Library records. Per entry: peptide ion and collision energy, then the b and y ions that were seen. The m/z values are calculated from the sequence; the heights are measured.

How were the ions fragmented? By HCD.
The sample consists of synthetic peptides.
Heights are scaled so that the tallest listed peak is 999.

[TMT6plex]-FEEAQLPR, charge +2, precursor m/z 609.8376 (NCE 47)
175.119;420 <y(1)>
272.172;549 <y(2)>
377.239;280 <b(1)>
385.256;80 <y(3)>
506.281;430 <b(2)>
513.314;50 <y(4)>
584.352;250 <y(5)>
635.324;999 <b(3)>
706.361;509 <b(4)>
713.394;120 <y(6)>
834.419;260 <b(5)>
842.437;60 <y(7)>

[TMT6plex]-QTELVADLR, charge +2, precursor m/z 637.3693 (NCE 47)
175.119;569 <y(1)>
288.203;999 <y(2)>
358.229;180 <b(1)>
403.230;10 <y(3)>
459.276;100 <b(2)>
474.267;10 <y(4)>
573.336;10 <y(5)>
588.319;410 <b(3)>
686.420;30 <y(6)>
701.403;190 <b(4)>
800.472;50 <b(5)>
916.510;10 <y(8)>
986.536;20 <b(7)>

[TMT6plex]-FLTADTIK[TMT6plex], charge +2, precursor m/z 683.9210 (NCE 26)
376.276;400 <y(1)>
377.239;440 <b(1)>
489.360;90 <y(2)>
490.323;460 <b(2)>
590.407;999 <y(3)>
591.370;220 <b(3)>
662.407;250 <b(4)>
705.434;290 <y(4)>
776.472;250 <y(5)>
777.434;989 <b(5)>
877.519;330 <y(6)>
990.603;320 <y(7)>
991.566;270 <b(7)>

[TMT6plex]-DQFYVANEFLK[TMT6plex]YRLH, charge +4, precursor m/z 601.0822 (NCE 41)
156.077;200 <y(1)>
269.161;50 <y(2)>
345.197;160 <b(1)>
425.262;20 <y(3)>
473.256;729 <b(2)>
529.837;80 <y(6)^2+>
588.325;50 <y(4)>
603.371;160 <y(7)^2+>
620.324;999 <b(3)>
667.893;80 <y(8)^2+>
724.914;170 <y(9)^2+>
760.433;260 <y(10)^2+>
783.387;450 <b(4)>
809.967;70 <y(11)^2+>
882.456;60 <b(5)>
891.499;10 <y(12)^2+>
945.583;20 <y(5)>
953.493;20 <b(6)>
1058.667;20 <y(6)>
1205.736;10 <y(7)>

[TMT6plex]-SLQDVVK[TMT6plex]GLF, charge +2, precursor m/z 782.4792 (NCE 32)
317.202;310 <b(1)>
430.286;170 <b(2)>
558.345;210 <b(3)>
614.887;749 <b(7)^2+>
643.398;460 <b(8)^2+>
673.372;659 <b(4)>
693.450;280 <y(4)>
699.940;999 <b(9)^2+>
772.440;200 <b(5)>
792.518;190 <y(5)>
871.509;390 <b(6)>
891.586;380 <y(6)>
1006.613;120 <y(7)>
1134.672;110 <y(8)>
1247.756;90 <y(9)>

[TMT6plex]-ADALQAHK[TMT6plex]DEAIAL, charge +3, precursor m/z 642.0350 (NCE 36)
132.102;182 <y(1)>
203.139;272 <y(2)>
301.207;45 <b(1)>
416.234;454 <b(2)>
468.759;272 <b(7)^2+>
487.271;999 <b(3)>
600.355;863 <b(4)>
647.388;91 <b(8)^2+>
704.901;182 <b(9)^2+>
728.414;500 <b(5)>
769.422;318 <b(10)^2+>
799.451;454 <b(6)>
804.941;318 <b(11)^2+>
861.483;45 <b(12)^2+>
988.588;91 <y(7)>
1125.646;45 <y(8)>

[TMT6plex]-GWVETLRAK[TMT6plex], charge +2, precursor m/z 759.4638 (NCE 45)
287.192;979 <b(1)>
376.276;509 <y(1)>
409.276;40 <y(5)^2+>
447.313;480 <y(2)>
473.271;999 <b(2)>
536.311;50 <b(7)^2+>
572.339;519 <b(3)>
603.414;70 <y(3)>
701.382;689 <b(4)>
802.430;460 <b(5)>
817.546;210 <y(5)>
915.514;170 <b(6)>
946.588;90 <y(6)>
1045.657;110 <y(7)>
1071.615;70 <b(7)>
1231.736;40 <y(8)>

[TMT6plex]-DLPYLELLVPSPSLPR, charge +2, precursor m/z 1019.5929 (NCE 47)
175.119;70 <y(1)>
272.172;110 <y(2)>
345.197;999 <b(1)>
385.256;20 <y(3)>
458.281;160 <b(2)>
555.334;50 <b(3)>
569.341;30 <y(5)>
718.397;70 <b(4)>
753.425;40 <y(7)>
831.481;30 <b(5)>
852.494;10 <y(8)>
960.524;50 <b(6)>
1073.608;10 <b(7)>
1078.662;10 <y(10)>

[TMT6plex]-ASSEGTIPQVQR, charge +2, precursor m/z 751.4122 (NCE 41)
175.119;579 <y(1)>
301.207;380 <b(1)>
303.178;110 <y(2)>
388.239;200 <b(2)>
402.246;80 <y(3)>
475.271;140 <b(3)>
530.305;20 <y(4)>
604.314;240 <b(4)>
627.357;500 <y(5)>
661.335;320 <b(5)>
740.441;100 <y(6)>
762.383;999 <b(6)>
841.489;40 <y(7)>
875.467;440 <b(7)>
898.510;320 <y(8)>
1027.553;80 <y(9)>
1100.578;60 <b(9)>
1114.585;90 <y(10)>
1201.617;180 <y(11)>

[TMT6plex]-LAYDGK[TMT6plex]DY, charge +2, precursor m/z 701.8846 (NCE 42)
343.254;999 <b(1)>
414.291;699 <b(2)>
553.834;40 <b(6)^2+>
577.355;190 <b(3)>
611.348;180 <b(7)^2+>
654.366;90 <y(3)>
692.382;689 <b(4)>
711.387;739 <y(4)>
749.403;80 <b(5)>
826.414;180 <y(5)>
989.478;130 <y(6)>
1060.515;190 <y(7)>

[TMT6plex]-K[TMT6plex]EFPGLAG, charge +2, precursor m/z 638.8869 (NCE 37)
147.076;60 <y(2)>
260.160;20 <y(3)>
414.235;120 <y(5)>
480.800;130 <b(4)^2+>
509.310;999 <b(5)^2+>
561.303;20 <y(6)>
565.852;539 <b(6)^2+>
587.428;40 <b(1)>
601.371;210 <b(7)^2+>
716.471;110 <b(2)>
863.539;80 <b(3)>
1017.613;50 <b(5)>
1130.697;10 <b(6)>

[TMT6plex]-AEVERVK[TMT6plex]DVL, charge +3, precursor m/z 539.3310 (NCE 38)
132.102;200 <y(1)>
231.170;200 <y(2)>
301.207;300 <b(1)>
407.735;400 <b(5)^2+>
430.250;999 <b(2)>
479.816;700 <y(6)^2+>
529.318;800 <b(3)>
593.871;400 <y(8)^2+>
658.361;400 <b(4)>
703.455;200 <y(4)>
802.524;200 <y(5)>